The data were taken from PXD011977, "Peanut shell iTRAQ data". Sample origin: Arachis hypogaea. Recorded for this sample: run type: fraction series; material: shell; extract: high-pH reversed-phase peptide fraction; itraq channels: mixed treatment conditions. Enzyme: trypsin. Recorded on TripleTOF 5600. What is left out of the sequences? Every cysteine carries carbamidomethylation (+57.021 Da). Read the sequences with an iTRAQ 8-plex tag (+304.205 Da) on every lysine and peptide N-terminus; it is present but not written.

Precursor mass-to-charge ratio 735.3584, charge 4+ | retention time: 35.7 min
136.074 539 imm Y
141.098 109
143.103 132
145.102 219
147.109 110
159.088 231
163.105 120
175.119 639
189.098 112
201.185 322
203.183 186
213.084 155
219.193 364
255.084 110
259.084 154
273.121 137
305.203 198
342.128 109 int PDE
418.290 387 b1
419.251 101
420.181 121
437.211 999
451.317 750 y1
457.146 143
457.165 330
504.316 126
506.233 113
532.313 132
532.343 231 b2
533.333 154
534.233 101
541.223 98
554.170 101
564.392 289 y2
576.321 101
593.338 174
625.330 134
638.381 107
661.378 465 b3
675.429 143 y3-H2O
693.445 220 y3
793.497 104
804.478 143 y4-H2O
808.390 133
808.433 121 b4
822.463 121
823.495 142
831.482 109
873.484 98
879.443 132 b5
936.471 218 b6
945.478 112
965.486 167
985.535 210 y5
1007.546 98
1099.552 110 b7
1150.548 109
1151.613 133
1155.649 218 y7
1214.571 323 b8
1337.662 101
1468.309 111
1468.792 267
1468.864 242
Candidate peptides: {"LNEM(+15.99)AGYDPDEDIGLYEEIK": 0.99}
Modifications: oxidation on M4 | Molecular formula: C115[13C]14H200N28[15N]2O45S | Theoretical neutral mass: 2937.4415 Da | Error: -12.6 ppm | Bonds covered: 13 of 19